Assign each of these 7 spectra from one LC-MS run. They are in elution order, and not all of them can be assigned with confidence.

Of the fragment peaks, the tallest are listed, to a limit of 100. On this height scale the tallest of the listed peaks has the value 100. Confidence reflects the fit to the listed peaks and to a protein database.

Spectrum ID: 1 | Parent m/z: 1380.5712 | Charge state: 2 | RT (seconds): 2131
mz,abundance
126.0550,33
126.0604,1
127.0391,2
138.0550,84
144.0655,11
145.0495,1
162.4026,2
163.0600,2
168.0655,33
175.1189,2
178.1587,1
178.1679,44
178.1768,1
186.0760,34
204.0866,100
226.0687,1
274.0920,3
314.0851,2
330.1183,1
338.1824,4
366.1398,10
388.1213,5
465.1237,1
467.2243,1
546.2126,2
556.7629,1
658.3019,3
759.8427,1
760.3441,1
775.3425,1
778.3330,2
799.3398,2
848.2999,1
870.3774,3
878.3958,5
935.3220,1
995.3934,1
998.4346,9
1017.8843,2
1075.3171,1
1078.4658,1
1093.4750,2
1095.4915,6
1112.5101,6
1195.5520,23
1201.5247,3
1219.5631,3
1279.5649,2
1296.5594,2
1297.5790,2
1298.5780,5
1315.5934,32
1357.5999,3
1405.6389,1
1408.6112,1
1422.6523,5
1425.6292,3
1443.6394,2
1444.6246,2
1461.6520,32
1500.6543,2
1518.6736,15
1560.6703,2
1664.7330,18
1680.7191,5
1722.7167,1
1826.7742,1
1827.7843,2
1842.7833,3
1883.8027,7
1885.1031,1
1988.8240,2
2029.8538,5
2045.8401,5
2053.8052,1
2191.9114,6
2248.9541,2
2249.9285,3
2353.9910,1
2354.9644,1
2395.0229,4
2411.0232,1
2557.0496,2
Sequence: KN(HexNAc5Hex3Fuc1)ASNMEYR
Confidence: 0.90
Intensity explained: 63%; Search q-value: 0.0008
Annotated peaks:
138.0550: HexNAc fragment oxonium
144.0655: HexNAc fragment oxonium
168.0655: HexNAc-2H2O oxonium
175.1189: y1
186.0760: HexNAc-H2O oxonium
204.0866: HexNAc oxonium
338.1824: y2
366.1398: HexHexNAc oxonium
467.2243: y3
556.7629: Y0^2
658.3019: Y1^2
759.8427: Y2^2
760.3441: Y2^2 iso1
775.3425: b7
799.3398: y6
870.3774: y7
1112.5101: Y0
1315.5934: Y1
1461.6520: Y1+Fuc
1518.6736: Y2
1664.7330: Y2+Fuc
1680.7191: Y3
1842.7833: Y4

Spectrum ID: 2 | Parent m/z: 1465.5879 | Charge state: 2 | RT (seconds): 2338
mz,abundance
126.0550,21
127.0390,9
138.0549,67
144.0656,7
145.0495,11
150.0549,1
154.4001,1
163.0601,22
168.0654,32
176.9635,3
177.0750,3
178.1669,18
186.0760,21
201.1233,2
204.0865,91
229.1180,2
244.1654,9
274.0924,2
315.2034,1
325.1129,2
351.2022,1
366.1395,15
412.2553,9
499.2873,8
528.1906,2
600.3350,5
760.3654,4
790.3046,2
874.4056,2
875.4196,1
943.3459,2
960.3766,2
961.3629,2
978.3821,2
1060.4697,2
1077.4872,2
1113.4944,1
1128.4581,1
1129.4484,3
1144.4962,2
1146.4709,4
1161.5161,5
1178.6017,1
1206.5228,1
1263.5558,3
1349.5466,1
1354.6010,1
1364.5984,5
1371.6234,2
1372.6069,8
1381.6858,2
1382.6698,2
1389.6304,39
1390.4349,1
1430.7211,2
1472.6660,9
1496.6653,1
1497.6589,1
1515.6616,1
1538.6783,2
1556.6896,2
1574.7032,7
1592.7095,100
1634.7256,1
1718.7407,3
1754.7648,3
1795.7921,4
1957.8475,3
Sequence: VETGEN(HexNAc2Hex7)C(cam)TSPAPK
Confidence: 0.90
Intensity explained: 73%; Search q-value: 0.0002
Annotated peaks:
138.0549: HexNAc fragment oxonium
144.0656: HexNAc fragment oxonium
168.0654: HexNAc-2H2O oxonium
186.0760: HexNAc-H2O oxonium
201.1233: a2
204.0865: HexNAc oxonium
229.1180: b2
244.1654: y2
315.2034: y3
366.1395: HexHexNAc oxonium
412.2553: y4
499.2873: y5
528.1906: Hex2HexNAc oxonium
600.3350: y6
760.3654: y7
790.3046: b7
874.4056: y8
960.3766: b9-H2O
961.3629: b9-NH3
978.3821: b9
1060.4697: y10
1128.4581: b11-H2O
1129.4484: b11-NH3
1144.4962: y11-NH3
1146.4709: b11
1161.5161: y11
1389.6304: Y0
1592.7095: Y1
1795.7921: Y2
1957.8475: Y3

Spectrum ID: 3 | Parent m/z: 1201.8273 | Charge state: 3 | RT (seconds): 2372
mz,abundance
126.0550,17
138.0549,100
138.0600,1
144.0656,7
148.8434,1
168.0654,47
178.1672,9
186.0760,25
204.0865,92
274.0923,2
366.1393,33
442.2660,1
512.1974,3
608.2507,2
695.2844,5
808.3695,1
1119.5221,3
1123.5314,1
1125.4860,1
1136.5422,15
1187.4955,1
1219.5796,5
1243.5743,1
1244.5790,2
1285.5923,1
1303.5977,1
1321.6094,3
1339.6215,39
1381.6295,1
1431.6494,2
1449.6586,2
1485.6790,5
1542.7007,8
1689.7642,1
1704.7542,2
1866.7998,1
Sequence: ITNISSDDSGK, glycosylated (about 2467 Da of glycan, composition uncertain)
Confidence: 0.90
Annotated peaks:
138.0549: HexNAc fragment oxonium
144.0656: HexNAc fragment oxonium
168.0654: HexNAc-2H2O oxonium
186.0760: HexNAc-H2O oxonium
204.0865: HexNAc oxonium
366.1393: HexHexNAc oxonium
442.2660: b4
512.1974: HexHexNAcFuc oxonium
608.2507: y6
695.2844: y7
808.3695: y8
1136.5422: Y0
1339.6215: Y1
1485.6790: Y1+Fuc
1542.7007: Y2
1704.7542: Y3
1866.7998: Y4

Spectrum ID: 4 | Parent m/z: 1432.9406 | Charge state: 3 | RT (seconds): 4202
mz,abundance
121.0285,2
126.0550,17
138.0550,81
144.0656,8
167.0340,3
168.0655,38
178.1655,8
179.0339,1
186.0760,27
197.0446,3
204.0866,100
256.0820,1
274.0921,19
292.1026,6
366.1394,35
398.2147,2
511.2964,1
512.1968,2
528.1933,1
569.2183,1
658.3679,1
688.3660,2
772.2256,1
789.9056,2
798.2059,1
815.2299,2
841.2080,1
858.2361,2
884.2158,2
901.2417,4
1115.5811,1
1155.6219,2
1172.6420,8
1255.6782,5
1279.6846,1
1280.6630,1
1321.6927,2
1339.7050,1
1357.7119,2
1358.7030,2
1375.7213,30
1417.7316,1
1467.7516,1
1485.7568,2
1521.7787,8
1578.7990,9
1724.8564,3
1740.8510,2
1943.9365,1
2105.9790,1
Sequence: LVNSTFLHNK with an N-glycan of about 3123 Da, composition not settled, taking the precursor as the M+1 isotope peak
Confidence: 0.90
Annotated peaks:
138.0550: HexNAc fragment oxonium
144.0656: HexNAc fragment oxonium
168.0655: HexNAc-2H2O oxonium
186.0760: HexNAc-H2O oxonium
204.0866: HexNAc oxonium
274.0921: NeuAc-H2O oxonium
292.1026: NeuAc oxonium
366.1394: HexHexNAc oxonium
398.2147: y3
511.2964: y4
512.1968: HexHexNAcFuc oxonium
528.1933: Hex2HexNAc oxonium
658.3679: y5
688.3660: Y1^2
789.9056: Y2^2
1172.6420: Y0
1375.7213: Y1
1521.7787: Y1+Fuc
1578.7990: Y2
1724.8564: Y2+Fuc
1740.8510: Y3

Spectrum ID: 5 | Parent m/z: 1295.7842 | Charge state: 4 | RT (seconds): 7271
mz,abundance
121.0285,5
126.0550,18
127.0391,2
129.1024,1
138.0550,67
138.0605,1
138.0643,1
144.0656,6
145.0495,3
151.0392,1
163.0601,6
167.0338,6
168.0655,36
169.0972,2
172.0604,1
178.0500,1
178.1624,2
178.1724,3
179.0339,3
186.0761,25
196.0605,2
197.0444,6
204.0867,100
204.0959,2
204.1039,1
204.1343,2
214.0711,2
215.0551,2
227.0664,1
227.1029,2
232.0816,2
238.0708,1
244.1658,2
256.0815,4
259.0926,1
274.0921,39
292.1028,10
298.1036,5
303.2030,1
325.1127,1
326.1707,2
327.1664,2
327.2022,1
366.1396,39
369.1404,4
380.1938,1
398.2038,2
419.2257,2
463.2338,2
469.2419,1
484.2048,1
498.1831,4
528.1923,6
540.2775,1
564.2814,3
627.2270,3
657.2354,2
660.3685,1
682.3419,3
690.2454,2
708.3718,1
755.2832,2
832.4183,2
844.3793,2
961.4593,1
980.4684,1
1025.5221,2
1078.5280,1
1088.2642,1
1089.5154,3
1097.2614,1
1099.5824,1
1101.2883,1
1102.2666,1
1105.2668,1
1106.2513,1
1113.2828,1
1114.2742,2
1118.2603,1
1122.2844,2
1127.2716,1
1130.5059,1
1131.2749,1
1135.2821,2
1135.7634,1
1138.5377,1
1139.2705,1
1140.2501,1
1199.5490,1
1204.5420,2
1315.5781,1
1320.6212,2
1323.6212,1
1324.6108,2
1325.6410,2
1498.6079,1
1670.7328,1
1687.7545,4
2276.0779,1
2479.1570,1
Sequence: no reliable match

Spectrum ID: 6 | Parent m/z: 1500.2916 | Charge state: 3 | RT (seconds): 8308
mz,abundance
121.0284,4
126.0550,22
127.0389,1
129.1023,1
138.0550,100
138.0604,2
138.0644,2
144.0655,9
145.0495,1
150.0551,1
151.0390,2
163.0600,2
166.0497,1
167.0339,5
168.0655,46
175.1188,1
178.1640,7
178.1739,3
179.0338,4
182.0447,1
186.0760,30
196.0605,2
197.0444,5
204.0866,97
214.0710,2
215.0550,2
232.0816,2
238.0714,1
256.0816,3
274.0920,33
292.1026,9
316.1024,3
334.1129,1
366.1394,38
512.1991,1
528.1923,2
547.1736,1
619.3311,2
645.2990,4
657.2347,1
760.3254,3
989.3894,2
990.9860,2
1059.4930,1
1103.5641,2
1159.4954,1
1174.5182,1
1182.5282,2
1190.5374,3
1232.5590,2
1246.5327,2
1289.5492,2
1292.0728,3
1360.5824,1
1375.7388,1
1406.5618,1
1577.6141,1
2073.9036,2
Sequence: FKLDWLGNC(cam)SGLNDDSYGYR carrying about 2118 Da of N-glycan of unsettled composition, taking the precursor as the M+1 isotope peak
Confidence: 0.90
Annotated peaks:
138.0550: HexNAc fragment oxonium
144.0655: HexNAc fragment oxonium
168.0655: HexNAc-2H2O oxonium
175.1188: y1
186.0760: HexNAc-H2O oxonium
204.0866: HexNAc oxonium
366.1394: HexHexNAc oxonium
512.1991: HexHexNAcFuc oxonium
528.1923: Hex2HexNAc oxonium
645.2990: y5
760.3254: y6
989.3894: y8
1159.4954: y10
1190.5374: Y0^2
1246.5327: y11
1292.0728: Y1^2
1406.5618: y12
1577.6141: y14

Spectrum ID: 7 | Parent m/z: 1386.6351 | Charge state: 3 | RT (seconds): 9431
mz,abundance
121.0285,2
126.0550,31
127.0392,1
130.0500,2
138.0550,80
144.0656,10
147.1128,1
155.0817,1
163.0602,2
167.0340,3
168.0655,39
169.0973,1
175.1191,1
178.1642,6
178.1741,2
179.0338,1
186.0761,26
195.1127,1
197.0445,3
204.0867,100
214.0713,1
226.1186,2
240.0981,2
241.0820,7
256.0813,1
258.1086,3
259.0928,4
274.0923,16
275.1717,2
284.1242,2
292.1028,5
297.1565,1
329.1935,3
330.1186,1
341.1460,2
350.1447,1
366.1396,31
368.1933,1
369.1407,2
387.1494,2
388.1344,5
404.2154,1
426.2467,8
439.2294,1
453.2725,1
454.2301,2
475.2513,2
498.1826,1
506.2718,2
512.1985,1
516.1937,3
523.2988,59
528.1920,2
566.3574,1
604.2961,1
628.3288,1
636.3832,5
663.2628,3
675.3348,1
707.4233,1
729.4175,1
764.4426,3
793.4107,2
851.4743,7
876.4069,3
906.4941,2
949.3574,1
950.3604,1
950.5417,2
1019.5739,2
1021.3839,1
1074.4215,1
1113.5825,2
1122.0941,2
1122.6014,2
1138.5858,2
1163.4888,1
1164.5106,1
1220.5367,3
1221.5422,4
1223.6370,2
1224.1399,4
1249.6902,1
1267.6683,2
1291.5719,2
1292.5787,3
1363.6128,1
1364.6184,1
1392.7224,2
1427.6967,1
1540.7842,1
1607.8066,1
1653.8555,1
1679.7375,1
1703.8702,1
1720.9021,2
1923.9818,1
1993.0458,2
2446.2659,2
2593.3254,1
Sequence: IGPGEPLELLC(cam)NVSGALPPPGR plus an N-glycan near 1915 Da; its composition is open
Confidence: 0.90
Annotated peaks:
138.0550: HexNAc fragment oxonium
144.0656: HexNAc fragment oxonium
155.0817: int(GP)
168.0655: HexNAc-2H2O oxonium
175.1191: y1
186.0761: HexNAc-H2O oxonium
195.1127: int(PP)
204.0867: HexNAc oxonium
284.1242: int(PGE)
329.1935: y3
341.1460: int(GPGE)
366.1396: HexHexNAc oxonium
426.2467: y4
453.2725: int(PLEL)
454.2301: b5
506.2718: y5-NH3
512.1985: HexHexNAcFuc oxonium
523.2988: y5
528.1920: Hex2HexNAc oxonium
566.3574: int(PLELL)
604.2961: y12-NH3^2
636.3832: y6
707.4233: y7
764.4426: y8
793.4107: b8
851.4743: y9
906.4941: b9
950.5417: y10
1019.5739: b10
1122.0941: Y0^2
1122.6014: Y0^2 iso1
1223.6370: Y1^2
1224.1399: Y1^2 iso1
1392.7224: b13
1607.8066: b16
1703.8702: b17-NH3
1720.9021: b17
2446.2659: Y1

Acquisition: Enzymatic digestion was performed using trypsin. The mass spectrometer used was Orbitrap Fusion Lumos, with HCD as the fragmentation method.